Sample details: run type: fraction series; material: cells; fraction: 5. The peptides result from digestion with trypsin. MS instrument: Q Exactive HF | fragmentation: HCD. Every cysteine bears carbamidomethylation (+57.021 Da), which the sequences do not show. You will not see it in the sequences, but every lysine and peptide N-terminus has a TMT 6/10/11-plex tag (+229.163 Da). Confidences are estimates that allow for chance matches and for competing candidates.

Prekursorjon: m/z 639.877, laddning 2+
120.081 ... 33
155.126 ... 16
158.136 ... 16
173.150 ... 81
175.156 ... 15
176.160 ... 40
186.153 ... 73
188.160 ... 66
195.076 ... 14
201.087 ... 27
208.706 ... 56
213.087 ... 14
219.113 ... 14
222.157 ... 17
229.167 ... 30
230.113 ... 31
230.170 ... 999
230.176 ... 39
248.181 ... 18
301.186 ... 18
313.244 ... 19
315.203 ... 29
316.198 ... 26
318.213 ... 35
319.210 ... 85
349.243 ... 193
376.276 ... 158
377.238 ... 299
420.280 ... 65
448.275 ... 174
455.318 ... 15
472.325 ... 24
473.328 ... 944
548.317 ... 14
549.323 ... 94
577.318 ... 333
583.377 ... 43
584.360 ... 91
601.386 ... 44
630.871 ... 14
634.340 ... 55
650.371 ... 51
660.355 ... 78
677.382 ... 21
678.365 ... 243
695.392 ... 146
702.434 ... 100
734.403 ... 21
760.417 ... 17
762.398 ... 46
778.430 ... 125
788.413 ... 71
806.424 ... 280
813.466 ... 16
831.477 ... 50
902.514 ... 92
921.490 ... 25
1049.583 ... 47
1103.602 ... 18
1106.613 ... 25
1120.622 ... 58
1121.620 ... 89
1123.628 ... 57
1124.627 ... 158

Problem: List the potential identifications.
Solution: FAETQPK
How sure: confident, 99%

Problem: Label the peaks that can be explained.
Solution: 230.17 tag ion; 473.33 y(2); 577.32 b(3); 377.24 b(1); 806.42 b(5); 678.37 b(4); 349.24 a(1); 448.28 b(2); 376.28 y(1); 778.43 a(5); 702.43 y(4); 549.32 a(3); 902.51 y(6); 584.36 y(3)-17; 660.36 b(4)-18; 788.41 b(5)-18; 420.28 a(2); 650.37 a(4); 831.48 y(5); 601.39 y(3); 583.38 y(3)-18; 120.08 imm F; 230.11 int. TQ; 201.09 int. AE; 813.47 y(5)-18; 455.32 y(2)-18; 630.87 precursor-18(2+)

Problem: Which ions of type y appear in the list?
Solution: y1, y2, y3, y4, y5 and y6.

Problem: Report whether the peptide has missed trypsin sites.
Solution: Zero missed sites.

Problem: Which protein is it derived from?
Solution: Elongation factor 1-gamma (EEF1G, P26641), residues 221 to 227.